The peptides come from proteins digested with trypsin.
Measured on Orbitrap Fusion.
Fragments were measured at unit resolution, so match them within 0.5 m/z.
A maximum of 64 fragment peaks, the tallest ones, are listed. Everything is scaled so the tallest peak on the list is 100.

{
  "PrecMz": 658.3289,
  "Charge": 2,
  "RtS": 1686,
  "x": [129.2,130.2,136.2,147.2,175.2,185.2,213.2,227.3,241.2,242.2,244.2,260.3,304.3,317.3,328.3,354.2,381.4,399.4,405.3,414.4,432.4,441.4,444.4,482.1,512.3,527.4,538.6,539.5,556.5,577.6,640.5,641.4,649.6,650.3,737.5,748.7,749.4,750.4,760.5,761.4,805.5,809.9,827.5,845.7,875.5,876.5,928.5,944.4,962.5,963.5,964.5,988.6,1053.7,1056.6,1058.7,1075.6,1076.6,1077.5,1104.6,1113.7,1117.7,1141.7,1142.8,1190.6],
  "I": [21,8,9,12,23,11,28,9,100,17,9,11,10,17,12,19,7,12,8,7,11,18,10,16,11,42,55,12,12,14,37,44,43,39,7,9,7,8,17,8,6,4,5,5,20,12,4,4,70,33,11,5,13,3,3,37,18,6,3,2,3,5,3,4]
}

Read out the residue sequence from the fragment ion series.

With a charge of 2+, the precursor at m/z 658.3289 amounts to 1314.643 Da as a neutral molecule.

y ladder (C-terminus first), start = water + proton (19.018):
y1 175.2: +156.2 = R
y2 304.3: +129.1 = E
y3 432.4: +128.1 = K/Q
y? 760.5: +328.1 = residues left unassigned
y? 875.5: +115.0 = D
y? 962.5: +87.0 = S
y? 1075.6: +113.1 = L/I
y? 1190.6: +115.0 = D
Gap from the last y ion to MH+: 125.1 = residues left unassigned

Starting from a proton (1.007), the b series reads from the N-terminus:
b? 241.2: +240.2 = residues left unassigned
b? 354.2: +113.0 = L/I
b? 441.4: +87.2 = S
b? 1141.7: +700.3 = residues left unassigned
From the end of the b ladder to the whole peptide (MH+, less water): 155.9 = R

Sequence with mass gaps: <gap 125.1>DLSD<gap 328.1>(K/Q)ER. Each L may be isoleucine.

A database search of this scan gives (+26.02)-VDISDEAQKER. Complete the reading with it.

(+26.02)-V accounts for the 125.1 gap (calc. 125.084).
EAQ accounts for the 328.1 gap (calc. 328.138).
The whole peptide comes to 1314.642 Da, against 1314.643 measured.

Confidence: 85%
Annotation:
- 175.2: y1
- 213.2: a2
- 241.2: b2
- 304.3: y2
- 354.2: b3
- 414.4: y3-H2O
- 432.4: y3
- 441.4: b4
- 482.1: y8++
- 538.6: y9++
- 649.6: precursor-H2O++
- 760.5: y6
- 761.4: y6 isotope
- 875.5: y7
- 876.5: y7 isotope
- 944.4: y8-H2O
- 962.5: y8
- 963.5: y8 isotope
- 1058.7: y9-NH3
- 1075.6: y9
- 1076.6: y9 isotope
- 1113.7: a10
- 1141.7: b10
- 1142.8: b10 isotope
- 1190.6: y10